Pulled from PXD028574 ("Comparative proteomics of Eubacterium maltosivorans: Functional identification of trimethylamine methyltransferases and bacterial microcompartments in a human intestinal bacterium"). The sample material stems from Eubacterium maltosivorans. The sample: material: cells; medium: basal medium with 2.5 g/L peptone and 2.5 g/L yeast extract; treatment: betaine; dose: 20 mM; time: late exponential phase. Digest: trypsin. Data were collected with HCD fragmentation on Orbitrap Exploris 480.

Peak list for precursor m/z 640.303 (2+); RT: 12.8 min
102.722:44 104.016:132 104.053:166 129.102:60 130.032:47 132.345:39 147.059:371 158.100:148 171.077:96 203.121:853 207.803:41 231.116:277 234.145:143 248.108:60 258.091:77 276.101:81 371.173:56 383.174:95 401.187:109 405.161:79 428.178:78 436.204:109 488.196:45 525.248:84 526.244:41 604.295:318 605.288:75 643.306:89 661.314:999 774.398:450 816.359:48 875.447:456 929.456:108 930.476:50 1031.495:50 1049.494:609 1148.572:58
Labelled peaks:
  234.15 y(2)
  436.20 y(4)
  604.30 y(6)
  661.31 y(7)
  774.40 y(8)
  875.45 y(9)
  1049.49 y(10)
  525.25 y(10)(2+)
  1148.57 y(11)
  231.12 b(2)
  405.16 b(3)
  129.10 y(1)-H2O
  643.31 y(7)-H2O
  488.20 b(4)-H2O
  203.12 a(2)
  248.11 internal C[Propionamide]T-CO
  258.09 internal C[Propionamide]T-H2O
  276.10 internal C[Propionamide]T
  104.05 imm. M
Assignment: MVC[Propionamide]TLGPASDSK (90%)
PTMs: propionamide on C3
Bonds covered: 8 of 11
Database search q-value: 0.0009
From protein: Pyruvate kinase (pyk, A0A4P9C721)
Protein positions: 6-17
Taxon: Eubacterium maltosivorans
Observed mass: 1278.591 Da
Residues the ladder does not order: P7-A8, S9-D10, S11-K12